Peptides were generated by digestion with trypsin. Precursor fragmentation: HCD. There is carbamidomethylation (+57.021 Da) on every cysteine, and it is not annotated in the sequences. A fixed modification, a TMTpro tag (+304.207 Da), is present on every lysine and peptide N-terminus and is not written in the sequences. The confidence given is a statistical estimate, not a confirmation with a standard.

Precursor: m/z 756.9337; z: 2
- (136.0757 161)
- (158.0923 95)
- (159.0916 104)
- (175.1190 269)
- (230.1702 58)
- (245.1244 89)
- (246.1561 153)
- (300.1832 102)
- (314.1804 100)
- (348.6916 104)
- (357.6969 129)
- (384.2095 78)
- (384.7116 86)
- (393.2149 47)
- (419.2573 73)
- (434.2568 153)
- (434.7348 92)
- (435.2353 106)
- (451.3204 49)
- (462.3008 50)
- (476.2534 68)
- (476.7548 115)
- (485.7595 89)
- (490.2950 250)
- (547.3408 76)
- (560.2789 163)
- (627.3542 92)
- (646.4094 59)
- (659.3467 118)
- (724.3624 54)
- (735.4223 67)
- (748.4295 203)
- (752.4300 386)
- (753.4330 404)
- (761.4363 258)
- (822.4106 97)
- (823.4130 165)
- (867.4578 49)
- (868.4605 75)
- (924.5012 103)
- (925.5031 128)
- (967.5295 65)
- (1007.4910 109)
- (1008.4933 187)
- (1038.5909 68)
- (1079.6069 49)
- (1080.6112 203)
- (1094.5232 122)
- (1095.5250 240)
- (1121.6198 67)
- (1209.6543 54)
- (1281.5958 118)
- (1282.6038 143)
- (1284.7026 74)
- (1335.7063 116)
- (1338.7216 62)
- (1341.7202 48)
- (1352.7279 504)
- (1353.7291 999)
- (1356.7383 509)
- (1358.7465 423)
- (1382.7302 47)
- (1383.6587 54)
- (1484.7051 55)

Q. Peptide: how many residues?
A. 10 residues in total.

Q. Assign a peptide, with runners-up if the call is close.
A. {"ELVDYITISR": "secure"}

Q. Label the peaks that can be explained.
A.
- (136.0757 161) immonium Y
- (158.0923 95) y1-NH3
- (159.0916 104) ?
- (175.1190 269) y1
- (230.1702 58) ?
- (245.1244 89) y2-NH3
- (246.1561 153) ?
- (300.1832 102) ?
- (314.1804 100) ?
- (348.6916 104) ?
- (357.6969 129) ?
- (384.2095 78) ?
- (384.7116 86) ?
- (393.2149 47) ?
- (419.2573 73) ?
- (434.2568 153) b1
- (434.7348 92) ?
- (435.2353 106) ?
- (451.3204 49) ?
- (462.3008 50) ?
- (476.2534 68) ?
- (476.7548 115) ?
- (485.7595 89) ?
- (490.2950 250) ?
- (547.3408 76) b2
- (560.2789 163) ?
- (627.3542 92) ?
- (646.4094 59) b3
- (659.3467 118) ?
- (724.3624 54) ?
- (735.4223 67) ?
- (748.4295 203) ?
- (752.4300 386) y6
- (753.4330 404) ?
- (761.4363 258) b4
- (822.4106 97) ?
- (823.4130 165) ?
- (867.4578 49) y7
- (868.4605 75) ?
- (924.5012 103) b5
- (925.5031 128) ?
- (967.5295 65) ?
- (1007.4910 109) ?
- (1008.4933 187) ?
- (1038.5909 68) ?
- (1079.6069 49) y9
- (1080.6112 203) ?
- (1094.5232 122) ?
- (1095.5250 240) ?
- (1121.6198 67) ?
- (1209.6543 54) ?
- (1281.5958 118) ?
- (1282.6038 143) ?
- (1284.7026 74) ?
- (1335.7063 116) ?
- (1338.7216 62) ?
- (1341.7202 48) ?
- (1352.7279 504) ?
- (1353.7291 999) ?
- (1356.7383 509) ?
- (1358.7465 423) ?
- (1382.7302 47) ?
- (1383.6587 54) ?
- (1484.7051 55) ?

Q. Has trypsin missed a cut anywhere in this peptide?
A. No missed cleavages.

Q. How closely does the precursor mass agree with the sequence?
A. The calculated m/z equals 756.9333; accordingly, the error equals +0.6 ppm.

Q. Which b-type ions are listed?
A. b1, b2, b3, b4 and b5.

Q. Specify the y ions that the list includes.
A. y1, y6, y7 and y9.